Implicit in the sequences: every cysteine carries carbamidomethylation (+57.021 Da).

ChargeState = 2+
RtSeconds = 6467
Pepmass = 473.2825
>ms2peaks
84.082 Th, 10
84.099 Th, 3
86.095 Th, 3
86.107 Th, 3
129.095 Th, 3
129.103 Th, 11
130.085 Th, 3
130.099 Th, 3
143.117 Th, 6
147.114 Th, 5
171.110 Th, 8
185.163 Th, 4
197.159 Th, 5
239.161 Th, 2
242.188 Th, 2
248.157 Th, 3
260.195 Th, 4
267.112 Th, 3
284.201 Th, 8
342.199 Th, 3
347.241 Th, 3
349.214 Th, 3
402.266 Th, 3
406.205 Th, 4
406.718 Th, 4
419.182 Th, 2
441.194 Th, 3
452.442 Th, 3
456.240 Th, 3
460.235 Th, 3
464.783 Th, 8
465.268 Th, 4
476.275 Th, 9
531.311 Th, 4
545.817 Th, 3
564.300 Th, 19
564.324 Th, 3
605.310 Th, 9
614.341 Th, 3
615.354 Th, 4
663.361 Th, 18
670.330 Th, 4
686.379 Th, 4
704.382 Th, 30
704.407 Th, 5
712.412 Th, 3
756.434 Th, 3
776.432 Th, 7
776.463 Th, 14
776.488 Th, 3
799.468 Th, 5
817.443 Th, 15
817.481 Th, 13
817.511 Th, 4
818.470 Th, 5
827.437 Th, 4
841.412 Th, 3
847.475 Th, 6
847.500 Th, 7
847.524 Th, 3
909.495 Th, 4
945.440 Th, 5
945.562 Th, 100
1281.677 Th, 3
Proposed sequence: KLVEESLK
ID confidence: 95%
Close rivals: none in contention
Elemental formula: C42H76N10O14
Matched intensity: 47%
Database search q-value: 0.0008
Protein's organism: Helicobacter pylori
Stretches of unproven order: E5-S6
Fragment annotation: 945.562 = parent | 704.382 = y6 | 817.481 = y7 | 129.103 = y1-H2O | 84.082 = K-NH3 immonium | 476.275 = y4 | 605.310 = y5 | 464.783 = parent-NH3²⁺ | 147.114 = y1 | 799.468 = b7 | 686.379 = b6 | 260.195 = y2 | 86.095 = L/I immonium | 130.085 = y1-NH3 | 242.188 = b2

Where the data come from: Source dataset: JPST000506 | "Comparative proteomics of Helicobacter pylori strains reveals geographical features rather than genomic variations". Sample conditions: organism: Helicobacter pylori. Proteins were cut into peptides with trypsin.